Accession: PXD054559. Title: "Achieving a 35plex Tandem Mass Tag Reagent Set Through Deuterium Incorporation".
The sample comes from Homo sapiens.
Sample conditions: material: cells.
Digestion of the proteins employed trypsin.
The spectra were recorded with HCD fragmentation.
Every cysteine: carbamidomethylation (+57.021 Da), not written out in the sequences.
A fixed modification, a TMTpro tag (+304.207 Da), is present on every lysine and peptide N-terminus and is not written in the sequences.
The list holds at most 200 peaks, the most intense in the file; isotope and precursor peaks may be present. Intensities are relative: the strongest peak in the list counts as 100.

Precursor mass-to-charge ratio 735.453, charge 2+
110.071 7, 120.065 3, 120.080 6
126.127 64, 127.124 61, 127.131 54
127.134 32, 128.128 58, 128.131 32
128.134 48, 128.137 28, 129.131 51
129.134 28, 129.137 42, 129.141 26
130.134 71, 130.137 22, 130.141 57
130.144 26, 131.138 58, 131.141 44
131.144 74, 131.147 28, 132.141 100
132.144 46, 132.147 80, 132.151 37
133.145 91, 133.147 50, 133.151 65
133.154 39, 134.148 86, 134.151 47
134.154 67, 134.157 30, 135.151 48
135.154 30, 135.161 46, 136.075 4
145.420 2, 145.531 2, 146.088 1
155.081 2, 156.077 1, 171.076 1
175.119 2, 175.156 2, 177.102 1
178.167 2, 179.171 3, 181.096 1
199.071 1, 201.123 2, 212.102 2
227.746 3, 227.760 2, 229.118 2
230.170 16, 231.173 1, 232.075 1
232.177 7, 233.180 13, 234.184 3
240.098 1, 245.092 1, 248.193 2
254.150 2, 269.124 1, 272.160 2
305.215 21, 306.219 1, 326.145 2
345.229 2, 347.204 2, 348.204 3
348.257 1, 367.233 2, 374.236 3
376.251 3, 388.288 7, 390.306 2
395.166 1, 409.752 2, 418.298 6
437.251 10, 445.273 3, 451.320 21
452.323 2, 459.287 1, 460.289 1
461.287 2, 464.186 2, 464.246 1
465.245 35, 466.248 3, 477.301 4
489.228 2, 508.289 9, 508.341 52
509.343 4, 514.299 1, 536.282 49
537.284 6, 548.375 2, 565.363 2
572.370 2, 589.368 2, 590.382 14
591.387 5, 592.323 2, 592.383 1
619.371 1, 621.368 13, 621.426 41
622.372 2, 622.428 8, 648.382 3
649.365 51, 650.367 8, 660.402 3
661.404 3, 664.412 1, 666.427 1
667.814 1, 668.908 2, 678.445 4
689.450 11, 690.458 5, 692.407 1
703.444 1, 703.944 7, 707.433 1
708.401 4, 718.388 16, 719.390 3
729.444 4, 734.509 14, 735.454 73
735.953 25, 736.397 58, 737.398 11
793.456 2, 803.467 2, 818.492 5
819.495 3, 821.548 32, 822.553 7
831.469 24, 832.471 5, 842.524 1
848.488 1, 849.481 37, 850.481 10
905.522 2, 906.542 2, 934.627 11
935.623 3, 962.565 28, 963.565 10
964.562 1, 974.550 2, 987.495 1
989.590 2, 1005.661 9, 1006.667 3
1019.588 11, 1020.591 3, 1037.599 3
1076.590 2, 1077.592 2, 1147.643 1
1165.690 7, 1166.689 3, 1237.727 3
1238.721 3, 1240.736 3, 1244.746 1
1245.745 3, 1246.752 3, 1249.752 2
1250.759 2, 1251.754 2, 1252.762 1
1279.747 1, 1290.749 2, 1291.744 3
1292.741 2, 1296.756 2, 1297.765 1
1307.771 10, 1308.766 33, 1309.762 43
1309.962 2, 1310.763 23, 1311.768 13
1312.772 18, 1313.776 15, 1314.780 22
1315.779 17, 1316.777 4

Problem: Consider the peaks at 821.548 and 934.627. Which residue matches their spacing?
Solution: A residue mass of 113.084, that of leucine or isoleucine (L/I), matches the observed gap of 113.079.

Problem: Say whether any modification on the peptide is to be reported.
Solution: No, none.

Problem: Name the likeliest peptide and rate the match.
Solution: CAISILGK
Confidence in the match: almost certain, 98%
Alternative assignments: none

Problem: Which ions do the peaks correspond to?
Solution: 126.127 reporter; 127.124 reporter; 127.131 reporter; 127.134 reporter; 128.128 reporter; 128.131 reporter; 128.134 reporter; 128.137 reporter; 129.131 reporter; 129.134 reporter; 129.137 reporter; 129.141 reporter; 130.134 reporter; 130.137 reporter; 130.141 reporter; 130.144 reporter; 131.138 reporter; 131.141 reporter; 131.144 reporter; 131.147 reporter; 132.141 reporter; 132.144 reporter; 132.147 reporter; 132.151 reporter; 133.145 reporter; 133.147 reporter; 133.151 reporter; 133.154 reporter; 134.148 reporter; 134.151 reporter; 134.154 reporter; 134.157 reporter; 135.151 reporter; 135.154 reporter; 135.161 reporter; 201.123 int IS; 254.150 int AIS-18; 272.160 int AIS; 305.215 whole tag; 306.219 whole tag iso1; 437.251 a1; 451.320 y1; 452.323 y1 iso1; 465.245 b1; 466.248 b1 iso1; 508.289 a2; 508.341 y2; 509.343 y2 iso1; 536.282 b2; 537.284 b2 iso1; 621.368 a3; 621.426 y3; 622.372 a3 iso1; 622.428 y3 iso1; 649.365 b3; 650.367 b3 iso1; 718.388 b4-18; 719.390 b4-18 iso1; 735.454 precursor^2; 735.953 precursor^2 iso1; 821.548 y5; 822.553 y5 iso1; 831.469 b5-18; 832.471 b5-18 iso1; 849.481 b5; 850.481 b5 iso1; 934.627 y6; 935.623 y6 iso1; 962.565 b6; 963.565 b6 iso1; 964.562 b6 iso2; 1005.661 y7; 1006.667 y7 iso1; 1019.588 b7; 1020.591 b7 iso1

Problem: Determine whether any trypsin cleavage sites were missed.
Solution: None present.

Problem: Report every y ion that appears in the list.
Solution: y1, y2, y3, y5, y6 and y7.